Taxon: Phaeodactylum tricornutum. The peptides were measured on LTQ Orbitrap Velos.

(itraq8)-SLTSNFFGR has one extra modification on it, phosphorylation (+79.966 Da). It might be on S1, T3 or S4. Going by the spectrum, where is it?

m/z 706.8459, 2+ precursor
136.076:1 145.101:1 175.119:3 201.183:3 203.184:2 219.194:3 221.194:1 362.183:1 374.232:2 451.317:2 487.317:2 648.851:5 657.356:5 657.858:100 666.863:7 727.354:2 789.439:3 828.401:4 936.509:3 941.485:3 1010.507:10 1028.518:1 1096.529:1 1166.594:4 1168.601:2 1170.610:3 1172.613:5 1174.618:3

The site turns out to be S1: (itraq8)-S(ph)LTSNFFGR. The signal assigned to y7 at 828.401 and y8 at 941.485 is compatible with S1 and not with T3. Compatible with y6 at 727.354, y7 at 828.401 and y8 at 941.485: S1. Not compatible: S4.

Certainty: near certain, 99%
Annotation: [(175.119, "y1"), (362.183, "y3-17"), (487.317, "b2-98"), (657.858, "parent-98^2+"), (727.354, "y6"), (789.439, "b5-98"), (828.401, "y7"), (936.509, "b6-98"), (941.485, "y8")]